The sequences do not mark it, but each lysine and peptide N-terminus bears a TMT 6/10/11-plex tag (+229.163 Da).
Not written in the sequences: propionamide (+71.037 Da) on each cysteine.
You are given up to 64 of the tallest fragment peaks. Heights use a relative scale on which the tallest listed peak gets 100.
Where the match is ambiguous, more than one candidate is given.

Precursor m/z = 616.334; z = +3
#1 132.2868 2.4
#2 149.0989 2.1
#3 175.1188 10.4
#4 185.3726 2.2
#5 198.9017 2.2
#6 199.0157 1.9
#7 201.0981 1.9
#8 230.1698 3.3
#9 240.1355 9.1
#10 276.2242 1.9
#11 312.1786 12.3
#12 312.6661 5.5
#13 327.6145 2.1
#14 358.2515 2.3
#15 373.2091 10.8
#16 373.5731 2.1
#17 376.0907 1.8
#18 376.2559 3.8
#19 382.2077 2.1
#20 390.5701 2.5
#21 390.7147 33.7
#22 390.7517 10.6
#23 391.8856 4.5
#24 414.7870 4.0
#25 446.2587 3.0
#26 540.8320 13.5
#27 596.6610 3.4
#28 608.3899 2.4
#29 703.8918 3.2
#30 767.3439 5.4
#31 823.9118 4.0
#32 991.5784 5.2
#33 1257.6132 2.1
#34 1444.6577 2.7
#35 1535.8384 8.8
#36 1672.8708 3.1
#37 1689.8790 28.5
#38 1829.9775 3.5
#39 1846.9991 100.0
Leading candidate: QKIHDYYEHR
Confidence: high, 95%
Modifications: only the fixed ones
Formula: C78[13C]8H129N21[15N]2O22
Precursor neutral mass: 1845.980 Da
Interpreted peaks:
- 175.1188: y1
- 230.1698: cleaved tag
- 312.1786: y2
- 358.2515: b2^2
- 414.7870: b3^2
- 540.8320: b5^2
- 703.8918: b7^2
- 767.3439: y5
- 1535.8384: b8
- 1672.8708: b9
- 1846.9991: p

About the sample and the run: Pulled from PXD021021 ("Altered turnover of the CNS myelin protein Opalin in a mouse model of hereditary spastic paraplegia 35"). The sample comes from Mus musculus. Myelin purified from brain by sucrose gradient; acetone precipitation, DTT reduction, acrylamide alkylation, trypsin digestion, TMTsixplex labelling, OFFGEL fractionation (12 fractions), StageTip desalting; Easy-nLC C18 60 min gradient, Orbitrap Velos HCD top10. Protease: trypsin. Measurements were performed with LTQ Orbitrap Velos as the instrument. Note that fragments of known charge are reported as if singly charged.